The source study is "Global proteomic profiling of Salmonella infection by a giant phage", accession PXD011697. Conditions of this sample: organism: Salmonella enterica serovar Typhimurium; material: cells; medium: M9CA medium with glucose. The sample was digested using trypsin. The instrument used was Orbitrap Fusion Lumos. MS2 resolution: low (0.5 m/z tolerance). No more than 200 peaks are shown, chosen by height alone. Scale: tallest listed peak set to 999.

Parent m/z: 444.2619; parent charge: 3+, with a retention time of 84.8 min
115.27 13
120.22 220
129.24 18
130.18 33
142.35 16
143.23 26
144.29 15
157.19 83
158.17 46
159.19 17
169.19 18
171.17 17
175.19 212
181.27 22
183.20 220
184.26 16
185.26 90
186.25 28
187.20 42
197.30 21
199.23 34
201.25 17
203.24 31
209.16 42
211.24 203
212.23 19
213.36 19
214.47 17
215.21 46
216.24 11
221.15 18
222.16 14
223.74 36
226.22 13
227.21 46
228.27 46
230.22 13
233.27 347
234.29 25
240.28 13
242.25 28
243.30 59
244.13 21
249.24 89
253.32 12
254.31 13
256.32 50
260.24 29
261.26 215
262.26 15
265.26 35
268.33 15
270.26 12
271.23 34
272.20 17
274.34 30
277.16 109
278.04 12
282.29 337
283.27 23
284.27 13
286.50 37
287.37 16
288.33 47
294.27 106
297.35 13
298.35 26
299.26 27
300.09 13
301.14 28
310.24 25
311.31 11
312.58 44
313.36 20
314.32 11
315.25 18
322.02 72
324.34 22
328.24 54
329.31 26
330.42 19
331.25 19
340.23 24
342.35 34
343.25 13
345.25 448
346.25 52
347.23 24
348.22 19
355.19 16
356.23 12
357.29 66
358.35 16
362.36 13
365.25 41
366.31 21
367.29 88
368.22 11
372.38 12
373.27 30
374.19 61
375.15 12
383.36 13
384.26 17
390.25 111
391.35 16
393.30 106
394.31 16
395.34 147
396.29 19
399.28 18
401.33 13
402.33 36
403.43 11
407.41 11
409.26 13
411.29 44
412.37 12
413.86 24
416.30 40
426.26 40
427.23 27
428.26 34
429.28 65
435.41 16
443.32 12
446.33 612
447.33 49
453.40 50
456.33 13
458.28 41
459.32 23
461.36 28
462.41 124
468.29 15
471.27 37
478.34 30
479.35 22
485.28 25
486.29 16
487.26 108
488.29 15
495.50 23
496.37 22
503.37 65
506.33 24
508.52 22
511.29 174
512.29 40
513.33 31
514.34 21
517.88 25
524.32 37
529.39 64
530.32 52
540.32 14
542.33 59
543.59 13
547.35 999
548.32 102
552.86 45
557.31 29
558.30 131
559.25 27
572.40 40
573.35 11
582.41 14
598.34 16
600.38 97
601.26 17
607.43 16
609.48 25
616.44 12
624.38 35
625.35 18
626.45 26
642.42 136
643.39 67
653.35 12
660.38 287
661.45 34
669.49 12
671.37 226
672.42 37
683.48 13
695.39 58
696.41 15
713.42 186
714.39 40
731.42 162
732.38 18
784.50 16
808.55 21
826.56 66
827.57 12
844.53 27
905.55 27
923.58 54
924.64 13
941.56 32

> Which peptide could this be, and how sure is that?
IFEPLALTTGIR
Chance of being right: 99%

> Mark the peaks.
120.22 imm F, 157.19 y1-H2O, 175.19 y1, 233.27 a2, 261.26 b2, 288.33 y2, 345.25 y3, 390.25 b3, 391.35 b3 iso1, 446.33 y4, 447.33 y4 iso1, 462.41 y9-H2O(2+), 487.26 b4, 488.29 b4 iso1, 547.35 y5, 548.32 y5 iso1, 600.38 b5, 601.26 b5 iso1, 642.42 y6-H2O, 660.38 y6, 661.45 y6 iso1, 671.37 b6, 672.42 b6 iso1, 713.42 y7-H2O, 731.42 y7, 732.38 y7 iso1, 844.53 y8, 941.56 y9

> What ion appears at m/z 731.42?
It is y7 at m/z 731.42: the last 7 residues (ALTTGIR), charge 1+.